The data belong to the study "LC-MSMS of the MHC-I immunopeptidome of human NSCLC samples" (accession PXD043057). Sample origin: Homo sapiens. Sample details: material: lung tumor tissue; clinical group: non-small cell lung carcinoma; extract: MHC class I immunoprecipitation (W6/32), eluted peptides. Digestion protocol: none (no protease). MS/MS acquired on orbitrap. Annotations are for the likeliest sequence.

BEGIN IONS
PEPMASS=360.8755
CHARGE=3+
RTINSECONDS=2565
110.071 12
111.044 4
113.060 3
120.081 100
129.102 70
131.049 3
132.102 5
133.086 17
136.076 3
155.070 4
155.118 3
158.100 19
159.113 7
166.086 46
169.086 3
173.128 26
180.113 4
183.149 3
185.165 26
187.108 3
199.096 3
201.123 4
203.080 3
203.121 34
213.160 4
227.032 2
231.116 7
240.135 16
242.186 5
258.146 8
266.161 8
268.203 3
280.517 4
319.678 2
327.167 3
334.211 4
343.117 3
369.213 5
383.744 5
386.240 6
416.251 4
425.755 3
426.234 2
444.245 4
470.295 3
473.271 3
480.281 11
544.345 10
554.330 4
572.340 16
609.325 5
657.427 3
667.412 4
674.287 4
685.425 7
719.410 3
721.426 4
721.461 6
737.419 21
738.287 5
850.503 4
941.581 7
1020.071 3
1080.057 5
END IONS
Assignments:
166.086,y1
480.281,y4
609.325,y5
737.419,y6
369.213,y6²⁺
850.503,y7
425.755,y7²⁺
231.116,b2
719.410,y6-H2O
203.121,a2
386.240,internal KEK
444.245,internal EKSV
470.295,internal VIKE
473.271,internal KEKS
120.081,Imm-F
Best hit: MVIKEKSVF (prob. 99%)
Modifications: none
Precursor mass error: -0.2 ppm
Backbone bonds with an ion: 5 of 8
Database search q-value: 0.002
Source protein: SWI/SNF-related matrix-associated actin-dependent regulator of chromatin subfamily A member 1 (SMARCA1, P28370)
Location: 292-300